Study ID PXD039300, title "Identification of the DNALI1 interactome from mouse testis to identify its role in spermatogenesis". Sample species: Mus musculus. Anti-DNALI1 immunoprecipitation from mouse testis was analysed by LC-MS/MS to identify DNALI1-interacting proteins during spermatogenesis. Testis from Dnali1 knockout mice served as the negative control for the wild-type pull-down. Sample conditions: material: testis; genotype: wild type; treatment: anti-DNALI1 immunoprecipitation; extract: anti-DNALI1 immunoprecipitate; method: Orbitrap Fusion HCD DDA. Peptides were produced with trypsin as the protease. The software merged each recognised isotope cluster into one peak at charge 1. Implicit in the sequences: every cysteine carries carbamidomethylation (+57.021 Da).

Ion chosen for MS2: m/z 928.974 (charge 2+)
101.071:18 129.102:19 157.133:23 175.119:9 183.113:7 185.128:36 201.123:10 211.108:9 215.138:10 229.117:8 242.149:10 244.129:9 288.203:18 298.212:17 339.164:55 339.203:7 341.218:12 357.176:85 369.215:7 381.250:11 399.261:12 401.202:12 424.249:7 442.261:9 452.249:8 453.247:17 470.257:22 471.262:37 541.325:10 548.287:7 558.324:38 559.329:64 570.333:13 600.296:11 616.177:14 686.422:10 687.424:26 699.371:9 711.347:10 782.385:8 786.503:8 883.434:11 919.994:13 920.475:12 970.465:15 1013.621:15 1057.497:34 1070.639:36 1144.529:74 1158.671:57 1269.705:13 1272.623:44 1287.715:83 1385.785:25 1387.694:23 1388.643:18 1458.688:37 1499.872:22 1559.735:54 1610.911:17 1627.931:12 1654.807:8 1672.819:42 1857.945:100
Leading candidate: AILTADKSSSTAYMELR 99%
Chemical formula: C79H133N21O28S
Monoisotopic mass: 1855.9350 Da
Matched intensity: 32%
Backbone bonds with an ion: 13 of 16
Precursor neutral mass: 1855.933 Da
Stretches of unproven order: A1-I2, A5-D6, M14-E15
Matched peaks: a2 = 157.133, y1 = 175.119, b2 = 185.128, y2 = 288.203, b3 = 298.212, b4-H2O = 381.250, b4 = 399.261, internal LTAD = 401.202, y4 = 548.287, y5 = 711.347, y6 = 782.385, y7 = 883.434, y8 = 970.465, y9 = 1057.497, y10 = 1144.529, y11 = 1272.623, y13 = 1458.688, y14 = 1559.735, y15-H2O = 1654.807, y15 = 1672.819